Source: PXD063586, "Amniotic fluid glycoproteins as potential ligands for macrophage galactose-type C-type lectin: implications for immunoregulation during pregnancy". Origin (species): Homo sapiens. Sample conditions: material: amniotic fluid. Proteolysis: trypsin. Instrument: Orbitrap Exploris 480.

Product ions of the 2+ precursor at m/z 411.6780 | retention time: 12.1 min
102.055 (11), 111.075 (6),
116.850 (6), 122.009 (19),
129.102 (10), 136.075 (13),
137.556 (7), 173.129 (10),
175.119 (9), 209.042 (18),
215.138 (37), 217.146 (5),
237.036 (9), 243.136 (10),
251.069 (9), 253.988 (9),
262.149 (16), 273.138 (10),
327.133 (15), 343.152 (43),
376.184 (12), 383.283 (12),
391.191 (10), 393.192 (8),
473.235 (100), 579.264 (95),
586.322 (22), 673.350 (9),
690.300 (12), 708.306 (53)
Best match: C(+45.99)SLPNDK
Match confidence: good
Modified residues: methylthio (MMTS) blocking on C1
Elemental formula: C32H55N9O12S2
Calculated monoisotopic mass: 821.3412 Da
Error: +0.3 ppm
Species: Homo sapiens
Termini: one end was not made by the enzyme
Stretches of unproven order: N5-K7
Peaks accounted for: 376.184 y3, 473.235 y4, 586.322 y5, 673.350 y6, 237.036 b2, 129.102 y1-H2O, 122.009 a1, 209.042 a2